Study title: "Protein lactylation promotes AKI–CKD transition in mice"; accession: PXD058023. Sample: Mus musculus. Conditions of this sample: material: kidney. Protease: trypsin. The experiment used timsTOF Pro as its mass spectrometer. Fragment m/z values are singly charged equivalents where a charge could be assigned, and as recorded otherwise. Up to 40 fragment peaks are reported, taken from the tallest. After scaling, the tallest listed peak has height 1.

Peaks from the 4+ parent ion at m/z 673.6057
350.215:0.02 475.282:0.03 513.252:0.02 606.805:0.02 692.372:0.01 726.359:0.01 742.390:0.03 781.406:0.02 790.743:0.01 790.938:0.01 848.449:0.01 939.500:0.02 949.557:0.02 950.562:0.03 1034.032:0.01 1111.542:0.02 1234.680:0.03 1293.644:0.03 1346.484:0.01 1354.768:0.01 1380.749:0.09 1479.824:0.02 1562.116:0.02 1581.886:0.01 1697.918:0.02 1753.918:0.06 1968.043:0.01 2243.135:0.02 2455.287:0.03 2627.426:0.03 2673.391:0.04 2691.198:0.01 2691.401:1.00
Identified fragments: y5 = 513.252 | y9 = 949.557 | y9^2+ = 475.282 | y12 = 1380.749 | y13 = 1479.824 | y14^2+ = 790.938 | y15^2+ = 848.449 | y19 = 2243.135 | y20^3+ = 781.406 | y21 = 2455.287 | b3 = 350.215 | b7 = 939.500 | b9 = 1111.542 | b10^2+ = 606.805 | b11-H2O = 1293.644 | precursor = 2691.401
Sequence: VHLVM[Oxidation]EK[hydroxyisobutyryl]GDTVFFHPLLIHGSGR - low